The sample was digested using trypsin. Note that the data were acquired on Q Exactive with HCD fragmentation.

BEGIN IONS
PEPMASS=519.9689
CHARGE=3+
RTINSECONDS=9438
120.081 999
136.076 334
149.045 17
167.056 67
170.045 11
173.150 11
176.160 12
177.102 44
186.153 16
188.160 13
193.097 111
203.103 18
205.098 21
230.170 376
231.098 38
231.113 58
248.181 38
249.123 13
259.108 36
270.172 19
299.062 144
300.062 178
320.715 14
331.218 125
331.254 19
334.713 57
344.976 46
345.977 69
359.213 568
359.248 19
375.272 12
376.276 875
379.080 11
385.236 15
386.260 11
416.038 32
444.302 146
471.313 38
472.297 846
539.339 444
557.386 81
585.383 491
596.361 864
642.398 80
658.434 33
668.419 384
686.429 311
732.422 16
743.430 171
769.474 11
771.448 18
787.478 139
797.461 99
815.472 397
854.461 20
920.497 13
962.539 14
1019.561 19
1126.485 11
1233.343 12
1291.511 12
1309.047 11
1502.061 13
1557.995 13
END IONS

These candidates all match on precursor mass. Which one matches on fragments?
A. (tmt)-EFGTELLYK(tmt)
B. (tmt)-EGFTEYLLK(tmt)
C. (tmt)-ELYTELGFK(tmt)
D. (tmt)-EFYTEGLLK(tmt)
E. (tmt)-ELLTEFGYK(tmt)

Final answer: E, (tmt)-ELLTEFGYK(tmt).

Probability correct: 99%
Assignments:
376.276 → y1+
539.339 → y2+
270.172 → y2++
596.361 → y3+
743.430 → y4+
359.213 → b1+
472.297 → b2+
585.383 → b3+
686.429 → b4+
815.472 → b5+
962.539 → b6+
1019.561 → b7+
359.248 → y1-NH3+
854.461 → y5-H2O+
668.419 → b4-H2O+
797.461 → b5-H2O+
331.218 → a1+
444.302 → a2+
557.386 → a3+
658.434 → a4+
787.478 → a5+
177.102 → internal-FG-CO
203.103 → internal-TE-CO
205.098 → internal-FG
231.098 → internal-TE
120.081 → imm. F
136.076 → imm. Y
230.170 → whole tag